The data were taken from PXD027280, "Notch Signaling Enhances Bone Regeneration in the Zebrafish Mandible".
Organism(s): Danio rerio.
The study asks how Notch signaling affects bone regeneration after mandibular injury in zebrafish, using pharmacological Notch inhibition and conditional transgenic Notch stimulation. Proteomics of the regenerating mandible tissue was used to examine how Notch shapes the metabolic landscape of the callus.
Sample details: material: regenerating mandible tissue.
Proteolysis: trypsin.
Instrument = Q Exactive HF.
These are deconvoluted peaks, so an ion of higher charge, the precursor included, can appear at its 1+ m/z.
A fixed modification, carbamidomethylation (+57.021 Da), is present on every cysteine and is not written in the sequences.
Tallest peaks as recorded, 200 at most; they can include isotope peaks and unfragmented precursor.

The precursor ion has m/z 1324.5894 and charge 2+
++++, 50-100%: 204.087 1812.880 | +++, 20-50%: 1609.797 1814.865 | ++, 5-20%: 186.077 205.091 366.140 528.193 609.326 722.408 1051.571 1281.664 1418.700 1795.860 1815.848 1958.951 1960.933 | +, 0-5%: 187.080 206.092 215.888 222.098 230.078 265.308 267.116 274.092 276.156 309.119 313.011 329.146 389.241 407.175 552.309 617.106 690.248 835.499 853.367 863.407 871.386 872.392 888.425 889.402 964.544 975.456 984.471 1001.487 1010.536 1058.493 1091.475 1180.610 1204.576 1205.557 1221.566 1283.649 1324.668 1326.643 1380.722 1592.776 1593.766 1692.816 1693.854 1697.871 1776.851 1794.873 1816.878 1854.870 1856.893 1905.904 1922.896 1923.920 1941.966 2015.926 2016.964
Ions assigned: {"389.241": "y3 +LEK", "552.309": "y4 +Y", "609.326": "y5 +G", "722.408": "y6 +L", "835.499": "y7 +L", "964.544": "y8 +E", "1051.571": "y9 +S", "1180.610": "y10 +E", "1281.664": "y11 +T", "1380.722": "y12 +V", "329.146": "b3 +DNV", "1001.487": "b9", "1221.566": "b11 +GY", "186.077": "oxonium HexNAc-H2O", "204.087": "oxonium HexNAc", "366.140": "oxonium HexHexNAc", "528.193": "oxonium Hex2HexNAc", "1609.797": "Y0", "1812.880": "Y1", "1958.951": "Y1+Fuc", "187.080": "oxonium HexNAc-H2O M+1", "205.091": "oxonium HexNAc M+1", "206.092": "oxonium HexNAc M+2"}
Plausible peptides:
1) DN(HexNAc2Hex3Fuc1)VTESELLGYLEK (confidence 0.90)
Modifications: an N-glycan of composition HexNAc2Hex3Fuc1 on N2
Molecular formula: C110H178N18O56
Error: +0.3 ppm
Bonds covered: 10 of 13
Order not fixed by the main ion series: D1-N2, L12-K14